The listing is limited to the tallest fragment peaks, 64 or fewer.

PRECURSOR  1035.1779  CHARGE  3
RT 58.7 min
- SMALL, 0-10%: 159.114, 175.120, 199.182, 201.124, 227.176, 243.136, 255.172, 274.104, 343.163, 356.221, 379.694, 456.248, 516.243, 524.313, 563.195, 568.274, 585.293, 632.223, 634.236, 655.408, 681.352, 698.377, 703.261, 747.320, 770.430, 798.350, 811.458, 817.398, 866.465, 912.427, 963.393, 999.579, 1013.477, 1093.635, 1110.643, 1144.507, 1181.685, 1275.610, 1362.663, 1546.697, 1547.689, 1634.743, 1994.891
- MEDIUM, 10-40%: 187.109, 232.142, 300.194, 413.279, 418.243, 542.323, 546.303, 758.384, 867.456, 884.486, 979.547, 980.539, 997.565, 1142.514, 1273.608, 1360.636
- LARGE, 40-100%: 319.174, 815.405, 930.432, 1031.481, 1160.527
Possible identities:
* SVLLELDNIIASSDSGESIETDGPDQVSGR (confident)
Mods: none; Chemical formula: C128H211N35O54; Precursor error: +9.0 ppm; Bonds covered: 22 of 29
Marked peaks: 175.120: y1; 232.142: y2; 319.174: y3; 418.243: y4; 546.303: y5; 758.384: y7; 379.694: y7 2+; 815.405: y8; 930.432: y9; 1031.481: y10; 516.243: y10 2+; 1160.527: y11; 1273.608: y12; 1360.636: y13; 1546.697: y15; 187.109: b2; 300.194: b3; 413.279: b4; 542.323: b5; 655.408: b6; 770.430: b7; 997.565: b9; 1110.643: b10; 1181.685: b11; 912.427: y9-H2O; 1013.477: y10-H2O; 1142.514: y11-H2O; 524.313: b5-H2O; 866.465: b8-H2O; 867.456: b8-NH3; 979.547: b9-H2O; 980.539: b9-NH3; 159.114: a2; 199.182: LL-CO internal; 201.124: SI internal; 227.176: LL internal; 243.136: LE internal; 274.104: SGE internal; 343.163: LDN internal; 356.221: LLE internal; 456.248: LDNI internal; 1547.689: y15 isotope

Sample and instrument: The sample is from Homo sapiens. Protein digestion was performed with trypsin. MS2 fragmentation method: HCD.